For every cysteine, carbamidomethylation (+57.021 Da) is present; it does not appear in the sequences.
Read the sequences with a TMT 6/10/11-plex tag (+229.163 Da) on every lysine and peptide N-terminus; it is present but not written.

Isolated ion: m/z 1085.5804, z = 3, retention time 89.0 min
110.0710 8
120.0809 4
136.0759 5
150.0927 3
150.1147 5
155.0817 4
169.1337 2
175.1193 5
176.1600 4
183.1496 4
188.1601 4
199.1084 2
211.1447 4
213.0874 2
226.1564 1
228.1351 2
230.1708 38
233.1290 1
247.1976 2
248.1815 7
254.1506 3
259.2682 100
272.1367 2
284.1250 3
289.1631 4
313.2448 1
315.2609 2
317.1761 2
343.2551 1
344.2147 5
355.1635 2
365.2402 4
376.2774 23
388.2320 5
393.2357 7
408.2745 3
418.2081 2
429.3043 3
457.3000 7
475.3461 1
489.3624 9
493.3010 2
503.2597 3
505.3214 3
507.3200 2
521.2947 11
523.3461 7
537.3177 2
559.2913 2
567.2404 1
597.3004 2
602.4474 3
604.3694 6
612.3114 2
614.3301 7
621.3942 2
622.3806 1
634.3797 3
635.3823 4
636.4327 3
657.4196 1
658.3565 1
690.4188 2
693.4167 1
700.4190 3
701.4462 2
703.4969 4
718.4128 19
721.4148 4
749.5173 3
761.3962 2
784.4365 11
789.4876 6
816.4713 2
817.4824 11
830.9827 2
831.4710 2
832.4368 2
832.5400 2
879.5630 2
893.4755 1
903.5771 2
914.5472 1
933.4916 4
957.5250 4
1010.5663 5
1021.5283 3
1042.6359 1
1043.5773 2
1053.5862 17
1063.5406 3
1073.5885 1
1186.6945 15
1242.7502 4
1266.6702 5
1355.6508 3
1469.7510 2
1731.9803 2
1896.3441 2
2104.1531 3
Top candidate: LKN(+0.98)EEIGVGFNAATGEWVN(+0.98)M(+15.99)IEK (35%) or LKN(+0.98)EEIGVGFNAATGEWVNM(+15.99)IEK picked at isotope +1 (35%) or LKN(+0.98)EEIGVGFN(+0.98)AATGEWVNM(+15.99)IEK (15%)
Neutral mass: 3253.719 Da
Assigned peaks, taking the likeliest candidate:
intact tag: 230.1708
y1: 376.2774
immonium F: 120.0809
y2: 505.3214
b3++: 408.2745
b9++: 700.4190
b12: 1731.9803
y4-CH4SO: 701.4462
a1: 315.2609
b11++: 830.9827
b5++: 537.3177
y5-CH4SO: 816.4713
b1: 343.2551
b7++: 622.3806

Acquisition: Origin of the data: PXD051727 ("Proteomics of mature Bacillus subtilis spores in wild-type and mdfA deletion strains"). Taxonomy: Bacillus subtilis PY79. Sample conditions: strain: PY79; material: mature spores; extract: high pH reversed-phase peptide fraction; fraction: 4. Peptides were generated by digestion with trypsin. Data acquired on Orbitrap Fusion.